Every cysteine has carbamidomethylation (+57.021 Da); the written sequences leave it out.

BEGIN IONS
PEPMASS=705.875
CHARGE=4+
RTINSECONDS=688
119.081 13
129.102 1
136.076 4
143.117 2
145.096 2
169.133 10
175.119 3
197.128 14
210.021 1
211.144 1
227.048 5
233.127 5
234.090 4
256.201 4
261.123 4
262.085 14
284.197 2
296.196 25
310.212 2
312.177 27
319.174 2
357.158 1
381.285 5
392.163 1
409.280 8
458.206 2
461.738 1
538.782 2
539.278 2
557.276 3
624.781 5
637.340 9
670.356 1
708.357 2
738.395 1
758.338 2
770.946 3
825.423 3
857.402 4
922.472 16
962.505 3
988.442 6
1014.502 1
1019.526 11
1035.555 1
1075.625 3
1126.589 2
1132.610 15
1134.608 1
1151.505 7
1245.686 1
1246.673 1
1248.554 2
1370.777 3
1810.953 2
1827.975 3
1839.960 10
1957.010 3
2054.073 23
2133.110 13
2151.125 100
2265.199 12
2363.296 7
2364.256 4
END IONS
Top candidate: TCPVVLPPETRPLNGLGPPSTPLDHR
Posterior probability: 99%
Matched intensity: 72%; Cleavages seen: 15 of 25; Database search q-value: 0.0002; Measured neutral mass: 2819.471 Da
Assignments: 169.133 int(PV-CO), 175.119 y(1), 197.128 int(PV), 211.144 int(LP), 234.090 a(2), 262.085 b(2), 296.196 int(PVV), 310.212 int(VLP), 312.177 y(2), 319.174 y(5)²⁺, 357.158 int(CPV), 409.280 int(PVVL), 458.206 b(4), 461.738 y(8)²⁺, 538.782 y(10)²⁺, 557.276 b(5), 637.340 y(5), 670.356 b(6), 738.395 y(6), 825.423 y(7), 922.472 y(8), 1019.526 y(9), 1132.610 y(21)²⁺, 1810.953 y(17)-NH3, 1827.975 y(17), 1957.010 y(18), 2054.073 y(19), 2133.110 y(20)-H2O, 2151.125 y(20), 2363.296 y(22)

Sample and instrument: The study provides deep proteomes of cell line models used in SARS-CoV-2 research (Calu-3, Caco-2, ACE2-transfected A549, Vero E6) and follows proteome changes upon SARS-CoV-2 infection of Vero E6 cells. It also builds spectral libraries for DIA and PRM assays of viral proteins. Recorded for this sample: material: cells. Protease: trypsin. Which instrument? Orbitrap Fusion Lumos.